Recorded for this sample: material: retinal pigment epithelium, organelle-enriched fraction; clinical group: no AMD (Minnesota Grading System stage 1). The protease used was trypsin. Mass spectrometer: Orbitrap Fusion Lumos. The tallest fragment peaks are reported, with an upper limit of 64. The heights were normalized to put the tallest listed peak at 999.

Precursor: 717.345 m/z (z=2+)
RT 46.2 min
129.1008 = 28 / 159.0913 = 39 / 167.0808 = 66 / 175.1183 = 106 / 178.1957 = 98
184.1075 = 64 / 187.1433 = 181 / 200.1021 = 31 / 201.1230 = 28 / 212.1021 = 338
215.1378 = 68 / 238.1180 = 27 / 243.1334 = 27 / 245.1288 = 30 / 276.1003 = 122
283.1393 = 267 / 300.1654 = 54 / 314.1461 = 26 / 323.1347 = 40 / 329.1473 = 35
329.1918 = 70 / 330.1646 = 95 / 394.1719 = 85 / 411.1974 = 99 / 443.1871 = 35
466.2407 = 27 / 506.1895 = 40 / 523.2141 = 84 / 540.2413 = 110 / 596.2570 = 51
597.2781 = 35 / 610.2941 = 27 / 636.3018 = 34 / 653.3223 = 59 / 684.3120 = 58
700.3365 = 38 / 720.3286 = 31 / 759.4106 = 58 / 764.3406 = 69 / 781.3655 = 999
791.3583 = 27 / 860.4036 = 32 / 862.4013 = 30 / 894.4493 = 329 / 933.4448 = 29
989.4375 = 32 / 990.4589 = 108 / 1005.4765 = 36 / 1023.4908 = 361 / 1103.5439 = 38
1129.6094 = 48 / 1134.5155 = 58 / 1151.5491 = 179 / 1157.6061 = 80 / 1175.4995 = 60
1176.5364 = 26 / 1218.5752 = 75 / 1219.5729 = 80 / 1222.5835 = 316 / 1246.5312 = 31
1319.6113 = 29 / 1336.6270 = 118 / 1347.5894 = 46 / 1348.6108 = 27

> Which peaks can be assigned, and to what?
ion	m/z
y1	175.1183
a2	184.1075
internal AQ	200.1021
b2	212.1021
internal EL-CO	215.1378
internal EL	243.1334
b3	283.1393
internal NAQ	314.1461
internal AQE	329.1473
b4-NH3	394.1719
b4	411.1974
internal NAQE	443.1871
y3	466.2407
b5-NH3	523.2141
b5	540.2413
y4	597.2781
b6-NH3	636.3018
b6	653.3223
y5	684.3120
y6-NH3	764.3406
y6	781.3655
y7	894.4493
y8-H2O	1005.4765
y8	1023.4908
y9-NH3	1134.5155
y9	1151.5491
y10	1222.5835
y11-NH3	1319.6113
y11	1336.6270

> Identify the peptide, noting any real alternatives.
PNAQELPSMYQR (high, 99%)

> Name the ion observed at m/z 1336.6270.
What appears at m/z 1336.6270 is y11, namely the last 11 residues (NAQELPSMYQR), charge 1+.